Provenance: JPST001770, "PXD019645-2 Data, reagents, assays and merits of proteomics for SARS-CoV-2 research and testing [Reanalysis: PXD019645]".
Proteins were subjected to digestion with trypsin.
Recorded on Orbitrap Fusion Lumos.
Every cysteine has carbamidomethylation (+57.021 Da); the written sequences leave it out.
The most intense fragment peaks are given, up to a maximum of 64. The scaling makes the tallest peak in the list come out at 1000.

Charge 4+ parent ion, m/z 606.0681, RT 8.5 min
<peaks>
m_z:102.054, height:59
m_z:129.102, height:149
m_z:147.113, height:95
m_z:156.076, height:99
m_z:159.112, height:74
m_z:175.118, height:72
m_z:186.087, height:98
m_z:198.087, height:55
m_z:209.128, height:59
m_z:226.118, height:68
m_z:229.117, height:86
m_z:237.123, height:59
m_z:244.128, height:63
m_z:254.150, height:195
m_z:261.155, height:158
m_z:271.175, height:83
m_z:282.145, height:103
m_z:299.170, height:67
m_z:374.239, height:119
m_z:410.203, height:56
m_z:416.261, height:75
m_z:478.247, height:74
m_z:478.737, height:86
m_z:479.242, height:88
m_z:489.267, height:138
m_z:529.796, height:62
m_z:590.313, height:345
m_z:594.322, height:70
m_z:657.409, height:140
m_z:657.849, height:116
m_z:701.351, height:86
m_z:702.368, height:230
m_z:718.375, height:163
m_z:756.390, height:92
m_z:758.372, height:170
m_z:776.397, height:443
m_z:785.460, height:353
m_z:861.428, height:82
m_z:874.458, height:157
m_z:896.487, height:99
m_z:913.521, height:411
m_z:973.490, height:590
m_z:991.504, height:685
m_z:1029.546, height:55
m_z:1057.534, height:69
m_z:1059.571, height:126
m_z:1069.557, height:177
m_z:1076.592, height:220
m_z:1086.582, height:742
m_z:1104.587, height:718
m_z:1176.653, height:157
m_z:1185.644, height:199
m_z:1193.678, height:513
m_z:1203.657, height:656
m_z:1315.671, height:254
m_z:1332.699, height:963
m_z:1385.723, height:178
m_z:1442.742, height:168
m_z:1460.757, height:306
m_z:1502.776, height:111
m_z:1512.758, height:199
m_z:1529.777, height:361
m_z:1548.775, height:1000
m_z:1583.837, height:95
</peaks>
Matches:
1. QGHRPLSQSIVEAGSVGQTDLNK (0.99)
Modifications: none
Molecular formula: C101H169N33O36
Backbone bonds with an ion: 15 of 22
Neutral mass: 2420.243 Da
Fragment ions:
147.113: y1
261.155: y2
374.239: y3
489.267: y4
590.313: y5
718.375: y6
874.458: y8
186.087: b2
479.242: b4
991.504: b9
1104.587: b10
1203.657: b11
1332.699: b12
702.368: b13^2
1460.757: b14
129.102: y1-H2O
244.128: y2-NH3
701.351: y6-NH3
758.372: y7-NH3
973.490: b9-H2O
1086.582: b10-H2O
1185.644: b11-H2O
1315.671: b12-NH3
657.849: b12-H2O^2
1385.723: b13-H2O
1442.742: b14-H2O
1529.777: b15-H2O
1076.592: a10
229.117: internal VE
102.054: E immonium